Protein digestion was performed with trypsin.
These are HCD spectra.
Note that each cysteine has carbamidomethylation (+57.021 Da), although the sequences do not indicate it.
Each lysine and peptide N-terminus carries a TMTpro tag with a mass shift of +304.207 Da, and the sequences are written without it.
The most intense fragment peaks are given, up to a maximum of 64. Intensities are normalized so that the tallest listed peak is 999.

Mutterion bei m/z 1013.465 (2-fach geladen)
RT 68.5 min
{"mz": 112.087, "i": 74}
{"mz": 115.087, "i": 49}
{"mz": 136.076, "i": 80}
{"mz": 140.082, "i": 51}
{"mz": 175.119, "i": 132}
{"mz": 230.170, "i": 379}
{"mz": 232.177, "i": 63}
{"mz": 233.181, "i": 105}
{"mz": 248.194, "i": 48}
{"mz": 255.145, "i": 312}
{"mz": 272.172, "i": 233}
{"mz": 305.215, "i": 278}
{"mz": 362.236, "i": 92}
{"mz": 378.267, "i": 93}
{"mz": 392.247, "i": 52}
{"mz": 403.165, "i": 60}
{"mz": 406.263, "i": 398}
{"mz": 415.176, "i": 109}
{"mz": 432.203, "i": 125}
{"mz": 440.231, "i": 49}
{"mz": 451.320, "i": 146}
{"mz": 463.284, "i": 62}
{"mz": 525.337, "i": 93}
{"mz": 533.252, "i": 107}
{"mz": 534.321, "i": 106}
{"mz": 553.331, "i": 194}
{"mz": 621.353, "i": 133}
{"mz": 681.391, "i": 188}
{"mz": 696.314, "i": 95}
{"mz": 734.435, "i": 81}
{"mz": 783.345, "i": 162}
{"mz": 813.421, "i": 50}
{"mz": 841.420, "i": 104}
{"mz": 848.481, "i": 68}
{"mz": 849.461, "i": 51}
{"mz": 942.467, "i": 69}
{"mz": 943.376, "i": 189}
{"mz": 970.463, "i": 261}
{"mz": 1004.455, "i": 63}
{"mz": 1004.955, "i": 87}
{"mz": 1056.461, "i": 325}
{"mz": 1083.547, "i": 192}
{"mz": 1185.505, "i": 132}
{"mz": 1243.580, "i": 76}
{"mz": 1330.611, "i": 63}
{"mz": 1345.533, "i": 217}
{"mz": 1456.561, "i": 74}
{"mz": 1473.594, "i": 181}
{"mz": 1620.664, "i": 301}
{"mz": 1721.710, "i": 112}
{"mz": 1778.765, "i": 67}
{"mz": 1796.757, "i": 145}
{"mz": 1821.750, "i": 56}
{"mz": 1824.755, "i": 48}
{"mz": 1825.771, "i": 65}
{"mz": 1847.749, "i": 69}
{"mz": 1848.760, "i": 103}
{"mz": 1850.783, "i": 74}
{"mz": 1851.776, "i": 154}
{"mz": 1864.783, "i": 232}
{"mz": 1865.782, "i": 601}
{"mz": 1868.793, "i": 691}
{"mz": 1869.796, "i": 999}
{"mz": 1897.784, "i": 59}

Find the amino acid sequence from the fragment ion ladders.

From precursor m/z 1013.465 and charge 2+, the neutral mass comes to 2024.915 Da.

Stepping through the y ions from the C-terminus, beginning from water plus a proton (19.018):
y1 175.119: +156.101 = R
y2 272.172: +97.053 = P
y3 432.203: +160.031 = C(+57.02)
y4 533.252: +101.049 = T
y5 696.314: +163.062 = Y
y6 783.345: +87.031 = S
y7 943.376: +160.031 = C(+57.02)
y8 1056.461: +113.085 = L/I
y9 1185.505: +129.044 = E
y10 1345.533: +160.028 = C(+57.02)
y11 1473.594: +128.061 = Q
y12 1620.664: +147.070 = F
Step from the last y ion to MH+: 405.26 = T with the terminal +304.21

Reading from the N-terminal end, the b series starts at a proton (1.007):
b1 406.263: +405.256 = T with the terminal +304.21
b2 553.331: +147.068 = F
b3 681.391: +128.060 = Q
b4 841.420: +160.029 = C(+57.02)
b5 970.463: +129.043 = E
b6 1083.547: +113.084 = L/I
b7 1243.580: +160.033 = C(+57.02)
b8 1330.611: +87.031 = S

matched_peptide = TFQCELCSYTCPR; calculated_mass = 2024.908 Da. The mass differences alone cannot distinguish L from I.

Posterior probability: 99%
Peaks accounted for:
ion	m/z
b(1)+	406.263
y(8)+	1056.461
y(2)-NH3+	255.145
y(12)+	1620.664
whole tag	305.215
b(5)+	970.463
y(2)+	272.172
y(10)+	1345.533
b(2)+	553.331
b(6)+	1083.547
y(7)+	943.376
b(3)+	681.391
y(11)+	1473.594
y(6)+	783.345
y(1)+	175.119
y(9)+	1185.505
y(3)+	432.203
y(3)-NH3+	415.176
y(4)+	533.252
b(4)+	841.420
y(5)+	696.314
a(2)+	525.337
a(1)+	378.267
parent-NH3++	1004.955
immonium Y	136.076
b(7)+	1243.580
y(11)-NH3+	1456.561
immonium R-NH3	112.087
a(5)+	942.467
parent-H2O++	1004.455
b(8)+	1330.611
internal-CEL	403.165
a(4)+	813.421